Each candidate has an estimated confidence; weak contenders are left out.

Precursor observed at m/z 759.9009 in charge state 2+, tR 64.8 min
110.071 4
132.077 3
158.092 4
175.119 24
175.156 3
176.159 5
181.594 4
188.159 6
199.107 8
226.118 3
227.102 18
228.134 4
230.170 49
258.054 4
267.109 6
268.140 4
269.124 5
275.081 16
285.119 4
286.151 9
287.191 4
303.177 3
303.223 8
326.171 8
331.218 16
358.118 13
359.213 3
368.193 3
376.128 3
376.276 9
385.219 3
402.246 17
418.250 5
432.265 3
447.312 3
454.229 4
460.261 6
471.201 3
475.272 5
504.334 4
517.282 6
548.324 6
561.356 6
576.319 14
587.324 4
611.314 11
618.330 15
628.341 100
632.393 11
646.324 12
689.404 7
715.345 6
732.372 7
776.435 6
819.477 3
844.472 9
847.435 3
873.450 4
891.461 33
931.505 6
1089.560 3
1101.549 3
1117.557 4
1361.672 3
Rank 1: (+229.16)-TSGTLSDPEVQR
Match probability: 99%
Modified residues: a TMT 6/10/11-plex tag on the N-terminus
Mass error: -1.0 ppm
Precursor neutral mass: 1517.787 Da
Order taken from the database: P8-E9
Fragment ions:
110.071 4 ?
132.077 3 ?
158.092 4 y1-NH3
175.119 24 y1
175.156 3 ?
176.159 5 ?
181.594 4 ?
188.159 6 ?
199.107 8 int(PE-CO)
226.118 3 ?
227.102 18 int(PE)
228.134 4 int(VQ)
230.170 49 intact tag
258.054 4 ?
267.109 6 ?
268.140 4 ?
269.124 5 ?
275.081 16 ?
285.119 4 ?
286.151 9 y2-NH3
287.191 4 ?
303.177 3 y2
303.223 8 a1
326.171 8 int(PEV)
331.218 16 b1
358.118 13 ?
359.213 3 ?
368.193 3 ?
376.128 3 ?
376.276 9 ?
385.219 3 y3-NH3
402.246 17 y3
418.250 5 b2
432.265 3 ?
447.312 3 ?
454.229 4 int(PEVQ)
460.261 6 ?
471.201 3 ?
475.272 5 b3
504.334 4 ?
517.282 6 ?
548.324 6 a4
561.356 6 ?
576.319 14 b4
587.324 4 ?
611.314 11 y5-NH3
618.330 15 ?
628.341 100 y5
632.393 11 ?
646.324 12 ?
689.404 7 b5
715.345 6 ?
732.372 7 ?
776.435 6 b6
819.477 3 ?
844.472 9 ?
847.435 3 ?
873.450 4 b7-H2O
891.461 33 b7
931.505 6 ?
1089.560 3 a9
1101.549 3 y10
1117.557 4 b9
1361.672 3 ?

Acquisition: Sample: Sus scrofa domesticus. Sample details: material: lung tissue; tmt mix: control and hydrogen sulfide inhalation lung samples; fraction: fraction 4. Enzyme used for proteolysis: trypsin. Acquired on Orbitrap Fusion Lumos with HCD.